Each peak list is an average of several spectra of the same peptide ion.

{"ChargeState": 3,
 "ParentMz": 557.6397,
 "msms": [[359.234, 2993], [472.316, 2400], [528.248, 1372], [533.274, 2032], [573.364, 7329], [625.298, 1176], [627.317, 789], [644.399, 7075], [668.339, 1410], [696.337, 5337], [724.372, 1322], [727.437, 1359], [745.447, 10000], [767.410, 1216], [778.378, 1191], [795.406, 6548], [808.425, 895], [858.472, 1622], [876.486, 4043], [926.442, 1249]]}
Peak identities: {"359.234": "y3 +LAR", "472.316": "y4 +L", "573.364": "y5 +T", "644.399": "y6 +A", "745.447": "y7 +T", "876.486": "y8 +M", "533.274": "b5", "696.337": "b6 +Y", "795.406": "b7 +V", "926.442": "b8 +M", "727.437": "y7-H2O", "858.472": "y8-H2O", "778.378": "b7-NH3", "668.339": "a6", "767.410": "a7", "528.248": "internal HNLY", "625.298": "internal PHNLY", "724.372": "internal PHNLYV"}
Candidate peptides:
  APHNLYVMTATLLAR (confidence 0.99)
Modifications: none
Chemical formula: C75H123N21O20S
Monoisotopic mass: 1669.8974 Da
Explained intensity: 97%
Residues whose order the peaks leave open: A1-L5, L13-R15

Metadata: Sample organism: Zea mays. Spectra were acquired by CID fragmentation.